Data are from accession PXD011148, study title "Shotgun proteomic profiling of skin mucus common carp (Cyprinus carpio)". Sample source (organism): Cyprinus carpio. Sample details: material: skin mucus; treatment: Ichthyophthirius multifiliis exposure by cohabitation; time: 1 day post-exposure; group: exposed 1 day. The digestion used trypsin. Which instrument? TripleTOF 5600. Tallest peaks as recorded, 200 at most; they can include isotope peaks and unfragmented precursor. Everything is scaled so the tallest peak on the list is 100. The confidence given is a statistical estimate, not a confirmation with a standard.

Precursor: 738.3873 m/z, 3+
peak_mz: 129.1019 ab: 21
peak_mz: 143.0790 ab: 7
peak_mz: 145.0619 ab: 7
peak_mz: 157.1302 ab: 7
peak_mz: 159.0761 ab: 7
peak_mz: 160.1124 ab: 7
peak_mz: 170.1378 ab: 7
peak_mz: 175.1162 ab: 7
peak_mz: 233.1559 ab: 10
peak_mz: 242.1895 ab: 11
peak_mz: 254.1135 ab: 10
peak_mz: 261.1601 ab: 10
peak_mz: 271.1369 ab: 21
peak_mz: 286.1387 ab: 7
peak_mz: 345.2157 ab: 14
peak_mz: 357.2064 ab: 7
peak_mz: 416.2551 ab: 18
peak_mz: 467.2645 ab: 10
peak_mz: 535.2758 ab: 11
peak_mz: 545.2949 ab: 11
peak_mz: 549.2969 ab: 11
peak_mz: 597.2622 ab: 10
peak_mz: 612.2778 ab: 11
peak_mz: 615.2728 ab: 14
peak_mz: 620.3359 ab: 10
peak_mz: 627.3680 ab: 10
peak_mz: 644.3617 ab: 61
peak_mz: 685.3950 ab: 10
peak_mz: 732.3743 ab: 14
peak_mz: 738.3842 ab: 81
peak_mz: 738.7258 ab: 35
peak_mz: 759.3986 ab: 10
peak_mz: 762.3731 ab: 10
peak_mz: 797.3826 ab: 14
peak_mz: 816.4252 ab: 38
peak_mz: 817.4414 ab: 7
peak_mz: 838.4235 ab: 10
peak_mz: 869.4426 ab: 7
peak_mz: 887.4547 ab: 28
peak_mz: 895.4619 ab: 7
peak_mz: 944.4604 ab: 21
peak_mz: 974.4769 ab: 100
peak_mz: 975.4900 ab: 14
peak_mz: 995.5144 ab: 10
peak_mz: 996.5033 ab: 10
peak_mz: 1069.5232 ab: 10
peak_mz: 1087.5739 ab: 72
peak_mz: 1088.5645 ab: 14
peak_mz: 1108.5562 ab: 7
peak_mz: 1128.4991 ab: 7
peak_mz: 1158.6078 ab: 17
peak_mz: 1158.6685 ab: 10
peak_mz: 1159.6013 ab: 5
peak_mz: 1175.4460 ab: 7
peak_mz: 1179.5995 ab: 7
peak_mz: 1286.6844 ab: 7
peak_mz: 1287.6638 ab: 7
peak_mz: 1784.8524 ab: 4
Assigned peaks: 143.0790: b2+ | 159.0761: int(SA) | 175.1162: y1+ | 254.1135: b3-NH3+ | 271.1369: b3+ | 345.2157: y3+ | 357.2064: int(LKD) | 416.2551: y4+ | 535.2758: y11-H2O++ | 545.2949: y5+ | 620.3359: b12++ | 644.3617: y6+ | 732.3743: precursor-H2O+++ | 738.3842: precursor+++ | 759.3986: y7+ | 816.4252: y8+ | 869.4426: y9-H2O+ | 887.4547: y9+ | 974.4769: y10+ | 1087.5739: y11+ | 1108.5562: b11-H2O+ | 1158.6078: y12+ | 1159.6013: y12+ isotope | 1286.6844: y13+
Leading candidate: AAQLKDEGNKALSAGDVEAAVR
Confidence: firm, 99%
Chemical formula: C92H157N29O34 | Calculated mass: 2212.1448 Da | Error: -2.1 ppm | Explained intensity: 61% | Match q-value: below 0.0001 | Observed mass: 2212.140 Da | Residues the ladder does not order: L4-N9, A20-V21